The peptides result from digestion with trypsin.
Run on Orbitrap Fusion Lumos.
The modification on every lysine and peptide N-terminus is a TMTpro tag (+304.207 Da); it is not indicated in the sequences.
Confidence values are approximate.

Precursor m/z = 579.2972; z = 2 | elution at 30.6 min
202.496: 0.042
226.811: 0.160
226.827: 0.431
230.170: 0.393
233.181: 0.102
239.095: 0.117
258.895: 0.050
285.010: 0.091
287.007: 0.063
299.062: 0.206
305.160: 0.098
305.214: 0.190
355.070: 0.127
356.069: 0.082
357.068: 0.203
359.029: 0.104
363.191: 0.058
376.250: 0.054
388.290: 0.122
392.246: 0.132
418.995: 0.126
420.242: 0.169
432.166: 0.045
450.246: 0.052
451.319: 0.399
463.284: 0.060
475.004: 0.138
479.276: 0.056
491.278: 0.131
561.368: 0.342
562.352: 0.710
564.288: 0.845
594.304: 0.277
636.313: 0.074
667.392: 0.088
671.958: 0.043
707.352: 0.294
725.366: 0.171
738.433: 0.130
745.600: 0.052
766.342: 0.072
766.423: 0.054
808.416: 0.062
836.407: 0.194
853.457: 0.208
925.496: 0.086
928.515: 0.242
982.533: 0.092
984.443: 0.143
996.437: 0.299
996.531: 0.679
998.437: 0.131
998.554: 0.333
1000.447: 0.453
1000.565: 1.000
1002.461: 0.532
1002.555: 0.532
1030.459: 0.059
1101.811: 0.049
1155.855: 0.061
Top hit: SSDNQFR
Assignment confidence: 0.90
Elemental formula: C42[13C]7H77N13[15N]2O17
Theoretical neutral mass: 1156.5797 Da
Precursor mass error: +0.1 ppm
Matched intensity: 16%
Bonds covered: 5 of 6
Observed mass: 1156.580 Da
Order taken from the database: F6-R7
Explained peaks:
202.496: 0.042 [none]
226.811: 0.160 [none]
226.827: 0.431 [none]
230.170: 0.393 [none]
233.181: 0.102 [none]
239.095: 0.117 [none]
258.895: 0.050 [none]
285.010: 0.091 [none]
287.007: 0.063 [none]
299.062: 0.206 [none]
305.160: 0.098 [y2-NH3]
305.214: 0.190 [intact tag]
355.070: 0.127 [none]
356.069: 0.082 [none]
357.068: 0.203 [none]
359.029: 0.104 [none]
363.191: 0.058 [none]
376.250: 0.054 [none]
388.290: 0.122 [none]
392.246: 0.132 [b1]
418.995: 0.126 [none]
420.242: 0.169 [none]
432.166: 0.045 [none]
450.246: 0.052 [y3]
451.319: 0.399 [none]
463.284: 0.060 [none]
475.004: 0.138 [none]
479.276: 0.056 [b2]
491.278: 0.131 [none]
561.368: 0.342 [none]
562.352: 0.710 [none]
564.288: 0.845 [y4]
594.304: 0.277 [b3]
636.313: 0.074 [none]
667.392: 0.088 [none]
671.958: 0.043 [none]
707.352: 0.294 [none]
725.366: 0.171 [none]
738.433: 0.130 [none]
745.600: 0.052 [none]
766.342: 0.072 [y6]
766.423: 0.054 [none]
808.416: 0.062 [a5]
836.407: 0.194 [b5]
853.457: 0.208 [none]
925.496: 0.086 [none]
928.515: 0.242 [none]
982.533: 0.092 [none]
984.443: 0.143 [none]
996.437: 0.299 [none]
996.531: 0.679 [none]
998.437: 0.131 [none]
998.554: 0.333 [none]
1000.447: 0.453 [none]
1000.565: 1.000 [none]
1002.461: 0.532 [none]
1002.555: 0.532 [none]
1030.459: 0.059 [none]
1101.811: 0.049 [none]
1155.855: 0.061 [none]